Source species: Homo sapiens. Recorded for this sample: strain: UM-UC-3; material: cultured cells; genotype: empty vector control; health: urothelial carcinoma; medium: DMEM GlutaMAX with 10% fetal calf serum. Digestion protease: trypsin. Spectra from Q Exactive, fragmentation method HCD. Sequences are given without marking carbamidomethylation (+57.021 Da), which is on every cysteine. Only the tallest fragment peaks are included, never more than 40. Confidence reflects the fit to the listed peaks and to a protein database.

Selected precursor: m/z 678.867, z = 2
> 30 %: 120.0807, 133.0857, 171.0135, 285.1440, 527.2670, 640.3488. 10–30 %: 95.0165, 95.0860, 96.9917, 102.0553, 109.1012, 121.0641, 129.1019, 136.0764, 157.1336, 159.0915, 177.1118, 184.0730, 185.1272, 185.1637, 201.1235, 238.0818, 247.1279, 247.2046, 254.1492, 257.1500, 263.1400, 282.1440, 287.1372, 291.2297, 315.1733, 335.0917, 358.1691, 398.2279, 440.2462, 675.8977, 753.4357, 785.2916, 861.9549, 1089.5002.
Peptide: (+42.01)-ELIEIISGAAALD
How sure: 0.90
Chemical formula: C60H101N13O22
Intensity explained: 27%
Bond coverage: 6 of 12
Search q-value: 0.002
Source protein: ATP synthase F(1) complex subunit gamma, mitochondrial (ATP5F1C, P36542)
Position in protein: 286-298
Stretches of unproven order: E1-L2, S7-A11, L12-D13
Labelled peaks: 102.0553 immonium E | 247.1279 y2 | 257.1500 a2 | 285.1440 b2 | 398.2279 b3 | 527.2670 b4 | 640.3488 b5 | 753.4357 b6